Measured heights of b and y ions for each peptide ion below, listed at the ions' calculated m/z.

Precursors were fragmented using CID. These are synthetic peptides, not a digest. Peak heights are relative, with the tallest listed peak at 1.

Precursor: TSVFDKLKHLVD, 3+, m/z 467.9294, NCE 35
(607.351 1.000) [y10++]
(557.816 0.379) [y9++]
(634.872 0.374) [b11++]
(650.867 0.193) [y11++]
(585.338 0.159) [b10++]
(189.087 0.097) [b2+]
(426.769 0.084) [y7++]
(550.251 0.032) [b5+]
(484.282 0.031) [y8++]
(483.256 0.030) [y4+]
(233.113 0.027) [y2+]
(528.795 0.023) [b9++]
(611.351 0.014) [y5+]
(134.045 0.011) [y1+]
(288.155 0.011) [b3+]
(362.721 0.011) [y6++]
(435.224 0.007) [b4+]
(852.530 0.006) [y7+]
(724.435 0.005) [y6+]
(791.430 0.005) [b7+]
(346.197 0.005) [y3+]
(967.557 0.004) [y8+]
(919.525 0.003) [b8+]
(678.346 0.003) [b6+]
(339.676 0.003) [b6++]
(242.132 0.003) [y4++]
(306.179 0.002) [y5++]
(396.219 0.002) [b7++]

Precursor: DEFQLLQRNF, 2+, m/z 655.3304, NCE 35
(564.289 1.000) [y4+]
(436.230 0.731) [y3+]
(633.288 0.710) [b5+]
(746.372 0.628) [b6+]
(1030.532 0.502) [b8+]
(677.373 0.477) [y5+]
(515.769 0.448) [b8++]
(874.430 0.351) [b7+]
(790.457 0.280) [y6+]
(533.296 0.258) [y8++]
(520.204 0.193) [b4+]
(280.129 0.161) [y2+]
(245.077 0.152) [b2+]
(918.516 0.150) [y7+]
(392.145 0.144) [b3+]
(1144.575 0.054) [b9+]
(1065.584 0.046) [y8+]
(339.190 0.003) [y5++]
(395.732 0.001) [y6++]

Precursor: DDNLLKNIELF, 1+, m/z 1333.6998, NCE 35
(1168.621 1.000) [b10+]
(926.494 0.698) [b8+]
(1103.646 0.490) [y9+]
(1055.537 0.436) [b9+]
(1218.673 0.359) [y10+]
(763.435 0.352) [y6+]
(813.410 0.329) [b7+]
(571.272 0.276) [b5+]
(458.188 0.174) [b4+]
(876.519 0.134) [y7+]
(699.367 0.118) [b6+]
(989.603 0.053) [y8+]
(635.340 0.012) [y5+]
(521.297 0.004) [y4+]
(408.213 0.002) [y3+]

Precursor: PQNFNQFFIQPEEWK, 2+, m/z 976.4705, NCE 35
(688.330 1.000) [y5+]
(1264.611 0.559) [b10+]
(816.389 0.428) [y6+]
(1076.541 0.384) [y8+]
(929.473 0.263) [y7+]
(1223.609 0.223) [y9+]
(876.400 0.213) [b7+]
(1136.552 0.207) [b9+]
(729.331 0.186) [b6+]
(927.944 0.166) [y14++]
(863.915 0.149) [y13++]
(601.273 0.142) [b5+]
(1465.711 0.125) [y11+]
(1726.822 0.118) [y13+]
(1619.749 0.112) [b13+]
(333.192 0.108) [y2+]
(487.230 0.091) [b4+]
(462.235 0.078) [y3+]
(1023.468 0.076) [b8+]
(1490.706 0.075) [b12+]
(591.277 0.072) [y4+]
(1612.779 0.066) [y12+]
(806.893 0.064) [y12++]
(1351.668 0.060) [y10+]
(340.162 0.047) [b3+]
(676.338 0.045) [y10++]
(733.359 0.038) [y11++]
(465.240 0.027) [y7++]
(1805.828 0.027) [b14+]
(612.308 0.024) [y9++]
(1361.664 0.023) [b11+]

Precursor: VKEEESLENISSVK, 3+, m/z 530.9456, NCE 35
(420.245 1.000) [y4+]
(647.372 0.820) [y6+]
(472.732 0.709) [b8++]
(776.415 0.557) [y7+]
(586.296 0.345) [b10++]
(408.211 0.299) [b7++]
(702.330 0.298) [b6+]
(333.213 0.241) [y3+]
(815.415 0.240) [b7+]
(615.298 0.185) [b5+]
(445.253 0.182) [y8++]
(488.769 0.151) [y9++]
(722.862 0.115) [b13++]
(629.812 0.112) [b11++]
(944.457 0.109) [b8+]
(388.711 0.097) [y7++]
(324.190 0.093) [y6++]
(682.333 0.093) [y12++]
(228.171 0.088) [b2+]
(1058.500 0.083) [b9+]
(486.256 0.082) [b4+]
(673.328 0.070) [b12++]
(357.213 0.057) [b3+]
(351.669 0.055) [b6++]
(746.380 0.052) [y13++]
(553.290 0.036) [y10++]
(308.153 0.027) [b5++]
(267.168 0.025) [y5++]
(889.499 0.024) [y8+]
(246.181 0.021) [y2+]
(617.812 0.016) [y11++]
(976.531 0.009) [y9+]
(533.329 0.007) [y5+]
(1171.584 0.001) [b10+]
(167.110 0.001) [y3++]

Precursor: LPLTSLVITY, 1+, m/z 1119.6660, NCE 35
(724.460 1.000) [b7+]
(837.544 0.685) [b8+]
(938.592 0.201) [b9+]
(625.392 0.182) [b6+]
(512.308 0.128) [b5+]
(425.276 0.034) [b4+]
(695.397 0.018) [y6+]
(796.445 0.014) [y7+]
(1006.582 0.010) [y9+]
(495.281 0.008) [y4+]
(608.365 0.007) [y5+]
(396.213 0.006) [y3+]
(324.228 0.005) [b3+]
(909.529 0.005) [y8+]